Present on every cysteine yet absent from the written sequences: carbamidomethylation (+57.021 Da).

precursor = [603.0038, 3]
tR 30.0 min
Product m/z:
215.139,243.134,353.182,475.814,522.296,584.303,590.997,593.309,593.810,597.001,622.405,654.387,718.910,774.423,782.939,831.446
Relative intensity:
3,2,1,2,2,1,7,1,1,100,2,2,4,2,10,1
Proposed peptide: EIQEELDKLSPHKIK
Match probability: 90%
Competing matches: -
Chemical formula: C80H135N21O26; Mass error: +0.5 ppm; Explained intensity: 94%; Measured neutral mass: 1805.990 Da
Interpreted peaks: {"215.139": "a2", "243.134": "b2", "353.182": "b3-H2O", "475.814": "y8^2+", "522.296": "y13^3+", "584.303": "b10-H2O^2+", "593.309": "b10^2+", "593.810": "b10^2+ 13C", "597.001": "p-H2O^3+", "622.405": "y5", "654.387": "y11^2+", "718.910": "y12^2+", "774.423": "y13-NH3^2+", "782.939": "y13^2+"}

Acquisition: Sample conditions: run type: standard. Acquired with HCD fragmentation. The sample consists of synthetic peptides.